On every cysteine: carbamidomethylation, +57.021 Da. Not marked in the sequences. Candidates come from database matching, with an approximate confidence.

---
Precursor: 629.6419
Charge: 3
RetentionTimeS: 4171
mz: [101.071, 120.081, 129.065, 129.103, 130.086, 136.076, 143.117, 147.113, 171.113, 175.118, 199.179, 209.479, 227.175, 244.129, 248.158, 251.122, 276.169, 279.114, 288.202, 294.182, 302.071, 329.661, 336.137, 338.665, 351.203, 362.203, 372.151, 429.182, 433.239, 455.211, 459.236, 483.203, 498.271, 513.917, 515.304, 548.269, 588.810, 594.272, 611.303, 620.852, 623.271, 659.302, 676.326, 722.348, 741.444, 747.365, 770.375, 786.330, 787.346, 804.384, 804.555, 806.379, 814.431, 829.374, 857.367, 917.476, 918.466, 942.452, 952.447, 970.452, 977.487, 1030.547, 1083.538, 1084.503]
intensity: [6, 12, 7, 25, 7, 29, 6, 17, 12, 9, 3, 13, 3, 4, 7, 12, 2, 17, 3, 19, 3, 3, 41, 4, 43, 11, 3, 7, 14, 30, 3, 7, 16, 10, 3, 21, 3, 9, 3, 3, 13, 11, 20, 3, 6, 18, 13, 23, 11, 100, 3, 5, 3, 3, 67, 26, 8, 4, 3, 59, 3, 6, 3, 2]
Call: KDDTYYALLGAQDANTK
Match probability: 99%
Modified residues: none | Theoretical neutral mass: 1885.9058 Da | Precursor mass error: -1.0 ppm | Cleavages seen: 13 of 16 | Protein's organism: Liquorilactobacillus hordei | Observed mass: 1885.904 Da | Residues the ladder does not order: K1-D2, D3-Y5
Peak annotations:
ion	m/z
immonium Q	101.07
GA internal	129.07
y1-H2O	129.10
y1-NH3	130.09
immonium Y	136.08
LG-CO internal	143.12
y1	147.11
LG internal	171.11
LL-CO internal	199.18
LL internal	227.18
b2	244.13
y2	248.16
y6-H2O^2	329.66
y6^2	338.67
y3	362.20
GAQD internal	372.15
b7^2	429.18
y4	433.24
y9^2	459.24
y5	548.27
b5	623.27
y6-NH3	659.30
y6	676.33
y7	747.37
b6	786.33
y8-NH3	787.35
y8	804.38
a7	829.37
b7	857.37
y9	917.48
a8	942.45
b8-H2O	952.45
b8	970.45
y10	1030.55
b9	1083.54

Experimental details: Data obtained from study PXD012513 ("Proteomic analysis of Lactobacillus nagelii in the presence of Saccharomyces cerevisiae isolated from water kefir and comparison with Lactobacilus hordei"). Sample conditions: organism: Liquorilactobacillus hordei; strain: TMW 1.1822; material: whole culture cells; treatment: none (single culture); time: 10 hour; medium: water kefir medium. The digesting enzyme was trypsin. Instrument and fragmentation method: Q Exactive HF, HCD.